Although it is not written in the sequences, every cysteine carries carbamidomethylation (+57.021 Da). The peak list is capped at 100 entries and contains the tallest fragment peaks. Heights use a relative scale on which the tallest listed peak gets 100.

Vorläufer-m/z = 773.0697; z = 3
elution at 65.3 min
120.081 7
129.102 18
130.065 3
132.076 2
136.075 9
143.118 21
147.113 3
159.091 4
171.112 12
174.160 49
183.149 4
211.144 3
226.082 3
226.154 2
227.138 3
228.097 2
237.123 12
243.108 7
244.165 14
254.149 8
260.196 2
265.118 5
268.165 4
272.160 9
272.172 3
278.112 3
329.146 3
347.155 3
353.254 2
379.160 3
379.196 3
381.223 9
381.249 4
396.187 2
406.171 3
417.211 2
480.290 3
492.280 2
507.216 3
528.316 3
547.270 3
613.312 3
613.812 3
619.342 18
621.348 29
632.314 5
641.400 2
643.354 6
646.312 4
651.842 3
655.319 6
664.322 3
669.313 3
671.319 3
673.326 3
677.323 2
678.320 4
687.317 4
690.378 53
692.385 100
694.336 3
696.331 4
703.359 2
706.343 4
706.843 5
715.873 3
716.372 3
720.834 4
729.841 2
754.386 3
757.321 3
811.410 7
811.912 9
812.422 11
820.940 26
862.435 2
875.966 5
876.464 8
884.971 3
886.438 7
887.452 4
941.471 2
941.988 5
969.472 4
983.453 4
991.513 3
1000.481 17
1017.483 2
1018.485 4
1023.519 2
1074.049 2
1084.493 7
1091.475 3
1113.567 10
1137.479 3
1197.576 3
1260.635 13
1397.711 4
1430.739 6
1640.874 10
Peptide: GITYNQPLGLFINNEYVHPK
Assignment confidence: 99%
Calculated monoisotopic mass: 2316.1903 Da; Share of listed intensity explained: 40%; Bond coverage: 15 of 19; Protein: Aldehyde dehydrogenase (NAD(P)(+)) (ALD5, A0A1D8PGT5); Location: 17-36; Taxon: Candida albicans
Fragment assignments:
- y(1), 147.113
- y(2), 244.165
- y(3), 381.223
- y(4), 480.290
- y(5), 643.354
- y(7), 886.438
- y(8), 1000.481
- y(9), 1113.567
- y(10), 1260.635
- y(12), 1430.739
- y(12)++, 715.873
- y(14), 1640.874
- y(14)++, 820.940
- y(15)++, 884.971
- y(16)++, 941.988
- y(17)++, 1023.519
- y(18)++, 1074.049
- b(2), 171.112
- b(3), 272.160
- b(6), 677.323
- b(8), 887.452
- y(1)-H2O, 129.102
- y(2)-H2O, 226.154
- y(2)-NH3, 227.138
- y(6)-H2O, 754.386
- y(8)-NH3, 983.453
- y(14)-NH3++, 812.422
- y(15)-H2O++, 875.966
- y(15)-NH3++, 876.464
- b(3)-H2O, 254.149
- b(4)-H2O, 417.211
- a(2), 143.118
- internal-PLG, 268.165
- internal-TYN, 379.160
- internal-PLGL, 381.249
- internal-YNQ, 406.171
- internal-TYNQ, 507.216
- internal-PLGLF, 528.316
- internal-PLGLFI, 641.400
- imm(F), 120.081
- imm(Y), 136.075
- y(12)++ isotope, 716.372

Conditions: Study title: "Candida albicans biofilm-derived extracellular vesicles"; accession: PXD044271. The sample was obtained from Candida albicans. Proteomic identification of proteins carried by extracellular vesicles isolated from 48-h biofilms of Candida albicans, used to study the vesicles' roles in caspofungin tolerance, biofilm detachment and proteolytic activity. The deposited run covers vesicles from strain SC5314. Proteolysis: trypsin. Acquired on Q Exactive HF.